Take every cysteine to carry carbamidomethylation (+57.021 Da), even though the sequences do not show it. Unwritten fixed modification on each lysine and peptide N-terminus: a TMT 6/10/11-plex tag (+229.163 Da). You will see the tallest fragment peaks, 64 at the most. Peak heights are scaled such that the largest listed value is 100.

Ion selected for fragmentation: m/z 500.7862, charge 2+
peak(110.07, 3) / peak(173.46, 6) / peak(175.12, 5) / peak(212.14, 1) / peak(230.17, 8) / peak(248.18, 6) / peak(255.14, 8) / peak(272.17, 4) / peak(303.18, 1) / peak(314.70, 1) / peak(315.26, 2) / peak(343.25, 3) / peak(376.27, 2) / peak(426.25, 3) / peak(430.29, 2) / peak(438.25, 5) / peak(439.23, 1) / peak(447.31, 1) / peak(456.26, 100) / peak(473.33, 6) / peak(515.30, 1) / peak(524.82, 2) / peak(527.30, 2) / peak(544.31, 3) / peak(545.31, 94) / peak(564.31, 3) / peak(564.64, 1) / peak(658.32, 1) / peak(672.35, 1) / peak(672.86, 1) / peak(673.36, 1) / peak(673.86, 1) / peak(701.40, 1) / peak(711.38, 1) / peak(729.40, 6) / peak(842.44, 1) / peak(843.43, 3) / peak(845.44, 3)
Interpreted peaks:
  175.12 y1
  272.17 y2
  456.26 y4
  658.32 y6
  343.25 b1
  430.29 b2
  545.31 b3
  729.40 b5
  255.14 y2-NH3
  438.25 y4-H2O
  439.23 y4-NH3
  527.30 b3-H2O
  711.38 b5-H2O
  315.26 a1
  701.40 a5
  230.17 cleaved tag
Potential peptides:
1) ISDPSPR: high
Modifications: only the fixed ones; Matched intensity: 82%; From protein: Sperm microtubule associated protein 2-like (SPMAP2L, P0DJG4); Position in protein: 300-306; Neutral mass: 999.558 Da

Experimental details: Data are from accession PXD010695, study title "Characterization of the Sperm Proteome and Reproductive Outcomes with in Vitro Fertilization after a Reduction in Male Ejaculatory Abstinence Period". Material from Homo sapiens was analysed. Sample details: material: sperm from semen; clinical group: normal. Protein digestion was performed with trypsin. Spectra were acquired by HCD fragmentation; the instrument was Orbitrap Fusion.